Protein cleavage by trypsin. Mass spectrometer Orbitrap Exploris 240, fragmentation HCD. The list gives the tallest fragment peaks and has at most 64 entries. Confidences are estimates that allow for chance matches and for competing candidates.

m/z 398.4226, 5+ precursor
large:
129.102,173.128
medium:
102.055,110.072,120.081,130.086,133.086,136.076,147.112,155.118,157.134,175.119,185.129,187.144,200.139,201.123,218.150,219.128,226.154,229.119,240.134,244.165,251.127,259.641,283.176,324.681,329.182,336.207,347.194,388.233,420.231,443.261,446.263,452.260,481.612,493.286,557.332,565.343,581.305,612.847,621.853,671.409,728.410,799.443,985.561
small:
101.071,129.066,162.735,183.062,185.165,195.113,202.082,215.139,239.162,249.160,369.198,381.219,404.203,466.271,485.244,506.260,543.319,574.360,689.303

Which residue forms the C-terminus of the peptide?
It is lysine (K).

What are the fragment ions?
101.07 → Q immonium
102.06 → E immonium
129.10 → y1-H2O
130.09 → y1-NH3
147.11 → y1
200.14 → b2
201.12 → y2-NH3
202.08 → int GGS
218.15 → y2
229.12 → b4-H2O²⁺
283.18 → b3-CH4SO
329.18 → y3-H2O
336.21 → y6²⁺
347.19 → y3
446.26 → y4
481.61 → y14³⁺
493.29 → y10²⁺
557.33 → y11²⁺
574.36 → y5
612.85 → y12-H2O²⁺
621.85 → y12²⁺
671.41 → y6
985.56 → y10

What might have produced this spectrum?
  AKM[Oxidation]QASIEKGGSLPKVEAK: near certain